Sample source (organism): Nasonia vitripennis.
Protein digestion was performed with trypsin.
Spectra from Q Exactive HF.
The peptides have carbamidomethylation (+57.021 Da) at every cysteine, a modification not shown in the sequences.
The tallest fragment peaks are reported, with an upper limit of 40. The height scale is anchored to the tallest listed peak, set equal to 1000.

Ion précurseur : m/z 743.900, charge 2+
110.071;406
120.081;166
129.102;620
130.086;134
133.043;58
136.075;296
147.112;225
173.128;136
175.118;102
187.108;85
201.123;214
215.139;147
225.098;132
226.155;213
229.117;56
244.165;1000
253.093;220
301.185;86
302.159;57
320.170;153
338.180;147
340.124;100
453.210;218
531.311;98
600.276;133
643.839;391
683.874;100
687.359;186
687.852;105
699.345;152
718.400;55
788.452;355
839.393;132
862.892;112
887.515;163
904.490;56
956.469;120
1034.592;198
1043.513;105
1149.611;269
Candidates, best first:
1. ISHDFVSAVSSLPK | confident
Modified residues: none
Formula: C67H107N17O21
Theoretical neutral mass: 1485.7827 Da
Intensity explained: 84%
Protein's organism: Nasonia vitripennis
Neutral mass: 1485.785 Da
Annotation: 147.11 is y1 +K | 244.17 is y2 +P | 531.31 is y5 +SSL | 788.45 is y8 +SAV | 887.52 is y9 +V | 1034.59 is y10 +F | 1149.61 is y11 +D | 643.84 is y12++ +H | 687.36 is y13++ +S | 201.12 is b2 +IS | 338.18 is b3 +H | 453.21 is b4 +D | 600.28 is b5 +F | 699.35 is b6 +V | 956.47 is b9 +SAV | 1043.51 is b10 +S | 129.10 is y1-H2O | 130.09 is y1-NH3 | 226.16 is y2-H2O | 320.17 is b3-H2O | 839.39 is b8-H2O | 173.13 is a2 | 187.11 is VS internal | 225.10 is SH internal | 253.09 is HD internal | 340.12 is SHD internal | 110.07 is imm H | 120.08 is imm F